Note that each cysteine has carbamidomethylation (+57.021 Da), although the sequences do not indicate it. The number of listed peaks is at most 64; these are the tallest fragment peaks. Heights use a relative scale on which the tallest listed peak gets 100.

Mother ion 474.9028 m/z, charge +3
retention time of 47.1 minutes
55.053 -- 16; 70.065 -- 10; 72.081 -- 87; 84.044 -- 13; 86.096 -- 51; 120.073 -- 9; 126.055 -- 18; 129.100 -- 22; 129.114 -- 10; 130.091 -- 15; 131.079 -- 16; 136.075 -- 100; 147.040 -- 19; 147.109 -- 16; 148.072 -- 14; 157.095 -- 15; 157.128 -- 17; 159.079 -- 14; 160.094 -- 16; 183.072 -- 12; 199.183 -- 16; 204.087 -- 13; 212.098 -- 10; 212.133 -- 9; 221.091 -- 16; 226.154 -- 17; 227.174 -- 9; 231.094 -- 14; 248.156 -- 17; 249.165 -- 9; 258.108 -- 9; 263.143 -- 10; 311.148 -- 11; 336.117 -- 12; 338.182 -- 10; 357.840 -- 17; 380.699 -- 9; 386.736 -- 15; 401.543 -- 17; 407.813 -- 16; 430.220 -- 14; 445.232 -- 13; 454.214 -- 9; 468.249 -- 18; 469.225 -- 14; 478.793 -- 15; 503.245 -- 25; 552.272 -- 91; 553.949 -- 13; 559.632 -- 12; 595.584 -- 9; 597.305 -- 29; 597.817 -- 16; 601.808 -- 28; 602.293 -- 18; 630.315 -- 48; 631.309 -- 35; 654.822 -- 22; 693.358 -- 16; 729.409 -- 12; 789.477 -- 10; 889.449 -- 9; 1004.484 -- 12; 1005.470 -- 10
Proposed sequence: YGVVDEHFEVTK
Posterior probability: 99%
Molecular formula: C65H95N15O21
Calculated mass: 1421.6827 Da
Mass error: +2.7 ppm
Intensity explained: 38%
Precursor neutral mass: 1421.687 Da
Residues the ladder does not order: H7-V10, T11-K12
Labelled peaks:
* 136.075 = imm(Y)
* 552.272 = y9^2
* 72.081 = imm(V)
* 630.315 = y11^2
* 601.808 = y10^2
* 129.100 = y1-H2O
* 248.156 = y2
* 221.091 = b2
* 469.225 = precursor-NH3^3
* 445.232 = y7^2
* 84.044 = imm(E-H2O)
* 1004.484 = y8
* 380.699 = y6^2
* 889.449 = y7

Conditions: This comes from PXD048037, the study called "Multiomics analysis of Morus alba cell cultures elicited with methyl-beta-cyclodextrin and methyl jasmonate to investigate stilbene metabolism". The sample derives from Morus alba. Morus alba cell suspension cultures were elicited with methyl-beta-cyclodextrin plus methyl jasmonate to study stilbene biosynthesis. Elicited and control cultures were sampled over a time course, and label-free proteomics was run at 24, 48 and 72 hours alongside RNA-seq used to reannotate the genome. Recorded for this sample: material: suspension culture cells; extract: total protein, phenol extraction, tryptic digest. Digest: trypsin. The spectra come from 6550 iFunnel Q-TOF LC/MS, and fragmentation was by CID.